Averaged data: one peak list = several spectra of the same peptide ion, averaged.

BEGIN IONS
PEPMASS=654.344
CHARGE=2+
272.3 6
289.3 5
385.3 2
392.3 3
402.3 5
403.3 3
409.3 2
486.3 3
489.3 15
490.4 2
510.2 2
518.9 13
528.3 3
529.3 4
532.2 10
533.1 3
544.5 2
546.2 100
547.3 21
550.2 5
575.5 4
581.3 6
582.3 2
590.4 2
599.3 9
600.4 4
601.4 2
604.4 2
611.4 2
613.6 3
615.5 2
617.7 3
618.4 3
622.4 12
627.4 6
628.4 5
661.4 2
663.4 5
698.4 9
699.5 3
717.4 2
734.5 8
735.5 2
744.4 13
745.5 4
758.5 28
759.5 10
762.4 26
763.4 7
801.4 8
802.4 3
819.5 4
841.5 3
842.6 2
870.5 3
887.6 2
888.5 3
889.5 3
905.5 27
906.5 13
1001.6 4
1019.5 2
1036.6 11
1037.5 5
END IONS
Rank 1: TGLMM(ox)LVGSINR - 0.98
Monoisotopic mass: 1306.6737 Da | Bond coverage: 8 of 11 | Species: Escherichia coli
Annotation: 289.3 is y(2) | 402.3 is y(3) | 489.3 is y(4) | 546.2 is y(5) | 758.5 is y(7) | 905.5 is y(8) | 1036.6 is y(9) | 518.9 is y(9)^2 | 272.3 is b(3) | 550.2 is b(5) | 663.4 is b(6) | 762.4 is b(7) | 819.5 is b(8) | 906.5 is b(9) | 528.3 is y(5)-H2O | 529.3 is y(5)-NH3 | 627.4 is y(6)-H2O | 887.6 is y(8)-H2O | 532.2 is b(5)-H2O | 744.4 is b(7)-H2O | 801.4 is b(8)-H2O | 1001.6 is b(10)-H2O | 490.4 is y(4)+i | 533.1 is b(5)-H2O+i | 547.3 is y(5)+i | 745.5 is b(7)-H2O+i | 759.5 is y(7)+i | 763.4 is b(7)+i | 802.4 is b(8)-H2O+i | 1037.5 is y(9)+i

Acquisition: The sample comes from Escherichia coli. Fragmentation was carried out by CID. Fragments were measured at unit resolution, so match them within 0.5 m/z.